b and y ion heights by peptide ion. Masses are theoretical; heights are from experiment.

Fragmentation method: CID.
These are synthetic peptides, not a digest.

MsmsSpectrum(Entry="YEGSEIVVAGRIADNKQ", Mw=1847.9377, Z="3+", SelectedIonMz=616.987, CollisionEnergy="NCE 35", Mz=np.array([275.1714, 288.1428, 293.1132, 344.6848, 350.1347, 389.2143, 437.1667, 451.2462, 486.7647, 504.2412, 536.2989, 566.2093, 575.2784, 581.2986, 585.8331, 637.8406, 642.3751, 673.3591, 679.2933, 688.3624, 706.8964, 730.8726, 750.4125, 778.3618, 778.9232, 787.8941, 843.4445, 844.4636, 851.9416, 877.4302, 901.4850, 948.4673, 972.5221, 1005.4888, 1071.5906, 1161.5898, 1170.6589, 1274.6740, 1283.7430, 1345.7111, 1412.7856, 1460.7380, 1574.7809]), height=np.array([1, 1, 9, 1, 1, 3, 1, 1, 1, 1, 2, 1, 1, 1, 6, 1, 5, 1, 1, 1, 6, 4, 4, 1, 100, 1, 12, 3, 3, 1, 1, 1, 1, 1, 1, 1, 1, 1, 1, 1, 1, 1, 1]), ion=["y2", "y5 2+", "b2", "y6 2+", "b3", "y3", "b4", "y8 2+", "y9 2+", "y4", "y10 2+", "b5", "y5", "b11 2+", "y11 2+", "b12 2+", "y12 2+", "b13 2+", "b6", "y6", "y13 2+", "b14 2+", "y14 2+", "b7", "y15 2+", "b15 2+", "y16 2+", "y7", "b16 2+", "b8", "y8", "b9", "y9", "b10", "y10", "b11", "y11", "b12", "y12", "b13", "y13", "b14", "b15"])

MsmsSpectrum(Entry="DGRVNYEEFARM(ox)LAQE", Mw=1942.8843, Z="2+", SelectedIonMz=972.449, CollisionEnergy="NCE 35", Mz=np.array([276.1190, 329.1568, 347.1561, 428.2252, 460.2402, 482.2120, 491.2448, 542.2681, 591.2647, 607.2756, 620.2874, 669.3153, 705.3315, 742.8330, 758.8405, 763.3767, 808.3747, 834.3741, 834.4138, 886.4252, 898.9229, 914.9360, 963.4166, 981.4822, 1110.4851, 1110.5248, 1181.5222, 1239.5674, 1337.6233, 1402.6307, 1484.6587, 1516.6737, 1597.7428, 1615.7421]), height=np.array([1, 1, 1, 1, 1, 1, 1, 1, 1, 1, 1, 3, 2, 1, 1, 1, 1, 11, 11, 2, 18, 100, 23, 3, 6, 6, 2, 1, 2, 1, 1, 2, 1, 1]), ion=["y2", "b3", "y3", "b4", "y4", "b8 2+", "y8 2+", "b5", "b10 2+", "y5", "y10 2+", "b11 2+", "b6", "b12 2+", "y12 2+", "y6", "y13 2+", "b7", "y7", "y14 2+", "b15 2+", "y15 2+", "b8", "y8", "b9", "y9", "b10", "y10", "b11", "y11", "b12", "y12", "b13", "y13"])

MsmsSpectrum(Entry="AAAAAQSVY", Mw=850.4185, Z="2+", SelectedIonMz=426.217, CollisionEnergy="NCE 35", Mz=np.array([143.0815, 182.0812, 214.1186, 281.1496, 285.1557, 356.1928, 368.1816, 484.2514, 496.2402, 567.2773, 571.2834, 638.3144, 670.3519, 709.3515, 780.3887]), height=np.array([2, 94, 4, 5, 9, 28, 46, 50, 17, 11, 5, 3, 100, 2, 1]), ion=["b2", "y1", "b3", "y2", "b4", "b5", "y3", "b6", "y4", "y5", "b7", "y6", "b8", "y7", "y8"])

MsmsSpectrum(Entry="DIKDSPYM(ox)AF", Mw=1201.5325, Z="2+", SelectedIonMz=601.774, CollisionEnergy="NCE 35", Mz=np.array([229.1183, 237.1234, 280.1397, 328.6661, 357.2133, 384.1588, 410.1978, 472.2402, 483.7155, 487.7180, 519.2341, 544.2601, 547.2221, 559.2722, 644.2748, 656.3250, 731.3069, 819.3883, 846.3339, 966.4237, 974.4288, 1037.4608, 1087.5128]), height=np.array([12, 35, 1, 1, 7, 13, 2, 8, 36, 15, 100, 8, 9, 65, 67, 6, 8, 21, 16, 69, 45, 36, 1]), ion=["b2", "y2", "b5 2+", "b6 2+", "b3", "y3", "b7 2+", "b4", "b8 2+", "y8 2+", "b9 2+", "y9 2+", "y4", "b5", "y5", "b6", "y6", "b7", "y7", "b8", "y8", "b9", "y9"])

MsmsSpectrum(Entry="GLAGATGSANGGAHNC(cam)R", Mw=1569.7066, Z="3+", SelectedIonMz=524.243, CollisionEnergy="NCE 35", Mz=np.array([168.0784, 171.1128, 175.1190, 225.0999, 242.1499, 293.6294, 299.1714, 329.1479, 335.1496, 357.6587, 370.2085, 386.1694, 443.1909, 449.1925, 471.2562, 478.7094, 522.2254, 550.7361, 561.7679, 586.2515, 601.2600, 615.3097, 618.7894, 636.7786, 657.2886, 665.2892, 686.3468, 698.8047, 700.8078, 714.3100, 757.3499, 771.3315, 800.3897, 857.4112, 885.3744, 914.4326, 956.4115, 1043.4436, 1100.4650]), height=np.array([1, 8, 1, 1, 9, 1, 4, 1, 1, 1, 17, 2, 7, 1, 16, 8, 1, 52, 1, 1, 54, 1, 1, 24, 4, 81, 1, 1, 100, 1, 1, 1, 1, 1, 1, 1, 1, 1, 1]), ion=["y2 2+", "b2", "y1", "y3 2+", "b3", "y4 2+", "b4", "y5 2+", "y2", "y6 2+", "b5", "y7 2+", "y8 2+", "y3", "b6", "y9 2+", "y10 2+", "y11 2+", "b14 2+", "y4", "y12 2+", "b8", "b15 2+", "y13 2+", "y5", "y14 2+", "b9", "b16 2+", "y15 2+", "y6", "y16 2+", "y7", "b10", "b11", "y8", "b12", "y9", "y10", "y11"])

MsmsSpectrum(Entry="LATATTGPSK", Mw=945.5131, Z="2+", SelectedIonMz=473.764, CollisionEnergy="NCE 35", Mz=np.array([147.1128, 185.1284, 234.1448, 245.1370, 286.1761, 331.1794, 331.1976, 357.2133, 381.7032, 388.2191, 458.2609, 489.2667, 559.3086, 590.3144, 616.3301, 661.3515, 713.3828, 762.3992, 800.4149, 833.4363]), height=np.array([1, 24, 1, 1, 9, 6, 6, 6, 24, 16, 7, 12, 7, 26, 3, 17, 1, 100, 3, 6]), ion=["y1", "b2", "y2", "y5 2+", "b3", "y7 2+", "y3", "b4", "y8 2+", "y4", "b5", "y5", "b6", "y6", "b7", "y7", "b8", "y8", "b9", "y9"])

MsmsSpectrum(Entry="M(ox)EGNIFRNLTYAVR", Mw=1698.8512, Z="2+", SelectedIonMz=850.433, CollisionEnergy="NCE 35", Mz=np.array([274.1874, 277.0853, 334.1067, 345.2245, 448.1497, 489.7267, 508.2878, 546.2687, 561.2337, 570.3196, 596.7926, 609.3355, 626.8617, 678.3243, 683.8831, 708.3021, 712.3939, 713.8428, 722.4196, 763.3770, 836.4625, 864.4033, 978.4462, 992.5636, 1091.5303, 1139.6320, 1192.5779, 1252.7161, 1355.6412, 1423.7805, 1426.6783, 1525.7468, 1552.8230]), height=np.array([1, 1, 1, 2, 1, 1, 3, 1, 2, 1, 1, 4, 3, 3, 1, 1, 100, 5, 4, 2, 8, 2, 1, 1, 2, 1, 2, 1, 3, 1, 2, 8, 3]), ion=["y2", "b2", "b3", "y3", "b4", "b8 2+", "y4", "b9 2+", "b5", "y9 2+", "b10 2+", "y5", "y10 2+", "b11 2+", "y11 2+", "b6", "y12 2+", "b12 2+", "y6", "b13 2+", "y7", "b7", "b8", "y8", "b9", "y9", "b10", "y10", "b11", "y12", "b12", "b13", "y13"])